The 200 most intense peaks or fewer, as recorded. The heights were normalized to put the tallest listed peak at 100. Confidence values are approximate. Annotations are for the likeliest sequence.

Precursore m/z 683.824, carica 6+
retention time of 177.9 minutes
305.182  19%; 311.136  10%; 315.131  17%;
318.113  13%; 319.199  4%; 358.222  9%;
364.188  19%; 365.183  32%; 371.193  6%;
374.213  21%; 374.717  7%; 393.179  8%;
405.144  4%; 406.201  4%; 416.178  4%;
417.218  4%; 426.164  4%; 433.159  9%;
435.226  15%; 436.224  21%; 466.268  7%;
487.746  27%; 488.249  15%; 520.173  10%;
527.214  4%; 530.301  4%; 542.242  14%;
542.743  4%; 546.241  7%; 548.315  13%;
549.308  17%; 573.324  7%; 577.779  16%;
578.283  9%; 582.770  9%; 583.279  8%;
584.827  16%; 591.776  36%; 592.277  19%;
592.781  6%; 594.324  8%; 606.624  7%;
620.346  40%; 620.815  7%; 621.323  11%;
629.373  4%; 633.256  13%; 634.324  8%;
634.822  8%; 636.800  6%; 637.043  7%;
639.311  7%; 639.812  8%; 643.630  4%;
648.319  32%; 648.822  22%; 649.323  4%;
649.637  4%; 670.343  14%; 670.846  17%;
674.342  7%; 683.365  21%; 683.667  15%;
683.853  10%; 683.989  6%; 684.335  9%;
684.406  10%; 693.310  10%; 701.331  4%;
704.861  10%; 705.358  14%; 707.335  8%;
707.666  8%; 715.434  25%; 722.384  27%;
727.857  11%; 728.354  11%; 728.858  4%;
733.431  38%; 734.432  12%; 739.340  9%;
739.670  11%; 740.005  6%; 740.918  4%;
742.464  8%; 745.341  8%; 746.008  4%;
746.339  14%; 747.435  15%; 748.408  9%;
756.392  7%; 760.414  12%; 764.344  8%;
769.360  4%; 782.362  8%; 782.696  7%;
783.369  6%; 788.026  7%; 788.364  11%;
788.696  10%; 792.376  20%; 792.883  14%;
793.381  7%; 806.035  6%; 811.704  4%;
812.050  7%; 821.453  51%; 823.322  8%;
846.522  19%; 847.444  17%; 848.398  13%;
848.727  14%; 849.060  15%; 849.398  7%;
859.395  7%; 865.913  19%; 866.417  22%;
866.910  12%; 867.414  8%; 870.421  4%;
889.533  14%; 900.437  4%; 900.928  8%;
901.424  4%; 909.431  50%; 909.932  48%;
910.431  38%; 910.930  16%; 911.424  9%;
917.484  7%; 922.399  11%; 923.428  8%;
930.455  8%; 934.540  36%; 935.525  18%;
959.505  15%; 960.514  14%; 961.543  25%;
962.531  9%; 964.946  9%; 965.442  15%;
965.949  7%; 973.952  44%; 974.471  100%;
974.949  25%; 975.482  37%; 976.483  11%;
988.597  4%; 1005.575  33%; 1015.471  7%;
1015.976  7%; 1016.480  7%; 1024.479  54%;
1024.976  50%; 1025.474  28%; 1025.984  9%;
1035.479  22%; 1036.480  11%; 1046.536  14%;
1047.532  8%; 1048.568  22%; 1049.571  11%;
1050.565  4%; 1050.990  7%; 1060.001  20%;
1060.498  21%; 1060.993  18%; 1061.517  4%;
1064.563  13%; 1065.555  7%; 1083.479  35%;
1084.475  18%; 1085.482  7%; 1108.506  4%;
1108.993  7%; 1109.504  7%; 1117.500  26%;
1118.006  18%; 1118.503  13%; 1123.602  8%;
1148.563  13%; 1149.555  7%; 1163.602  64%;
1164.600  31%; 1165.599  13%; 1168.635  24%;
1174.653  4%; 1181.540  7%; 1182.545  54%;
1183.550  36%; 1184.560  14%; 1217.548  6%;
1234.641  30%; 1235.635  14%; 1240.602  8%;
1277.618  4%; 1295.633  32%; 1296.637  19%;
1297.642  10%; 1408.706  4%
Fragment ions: 1024.479 is y18++ | 1182.545 is b11 | 1024.976 is y18++ iso1 | 909.431 is y16++ | 909.932 is y16++ iso1 | 973.952 is y17++ | 910.431 is y16++ iso2 | 1183.550 is b11 iso1 | 591.776 is b11++ | 1083.479 is b10 | 1295.633 is b12 | 648.319 is b12++ | 1025.474 is y18++ iso2 | 1117.500 is y20++ | 866.417 is y15++ iso1 | 648.822 is b12++ iso1 | 374.213 is y6++ | 1060.498 is y19++ iso1 | 792.376 is y14++ | 1060.001 is y19++ | 592.277 is b11++ iso1 | 865.913 is y15++ | 1296.637 is b12 iso1 | 1060.993 is y19++ iso2 | 1084.475 is b10 iso1 | 1118.006 is y20++ iso1 | 315.131 is internal AGAD | 670.846 is y12++ iso1 | 910.930 is y16++ iso3 | 965.442 is y17-NH3++ | 959.505 is y8 | 792.883 is y14++ iso1 | 960.514 is y8 iso1 | 705.358 is b13++ iso1 | 670.343 is y12++ | 1046.536 is y9 | 1184.560 is b11 iso2 | 542.242 is b10++ | 1118.503 is y20++ iso2 | 788.364 is y22+++ iso1 | 727.857 is y13++ | 728.354 is y13++ iso1 | 704.861 is b13++ | 1297.642 is b12 iso2 | 788.696 is y22+++ iso2 | 964.946 is y17-H2O++ | 1025.984 is y18++ iso3 | 582.770 is b11-H2O++ | 900.928 is y16-NH3++ | 639.812 is b12-H2O++ iso1 | 745.341 is y20+++ | 1240.602 is y11 | 1047.532 is y9 iso1 | 374.717 is y6++ iso1 | 1108.993 is y20-NH3++ | 639.311 is b12-H2O++ | 965.949 is y17-NH3++ iso1 | 793.381 is y14++ iso2 | 1015.976 is y18-H2O++ iso1 | 1015.471 is y18-H2O++ | 1109.504 is y20-NH3++ iso1 | 620.815 is y11++ | 1016.480 is y18-H2O++ iso2 | 1050.990 is y19-H2O++ | 1181.540 is y22++ | 1085.482 is b10 iso2 | 788.026 is y22+++ | 606.624 is y16+++ | 592.781 is b11++ iso2 | 371.193 is internal LEQ | 1408.706 is b13 | 542.743 is b10++ iso1 | 811.704 is y23+++ | 1277.618 is b12-H2O | 649.323 is b12++ iso2 | 728.858 is y13++ iso2 | 901.424 is y16-NH3++ iso1 | 900.437 is y16-H2O++ | 1108.506 is y20-H2O++ | 649.637 is y17+++
Potential peptides:
1) FLSEHPGGEEVLLEQAGADATESFEDVGHSPDAREMLK (0.90)
Calculated mass: 4096.8960 Da
Bond coverage: 19 of 37
Source protein: Cytochrome b5 type B (Cyb5b, Q9CQX2)
Residues: 51-88
Taxon: Mus musculus
Neutral mass: 4096.900 Da

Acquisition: The analysed material came from Mus musculus. The study asks how the mRNA-binding protein CLUH organises mitochondrial metabolism in liver cells in response to nutrients. Label-free proteomics compared primary hepatocytes from liver-specific Cluh knockout mice and wild-type littermates, under basal glucose-rich medium and after 2 h of HBSS starvation. The sample: material: primary hepatocytes; genotype: liver-specific Cluh knockout. Protein cleavage by trypsin. Measured on Q Exactive (HCD).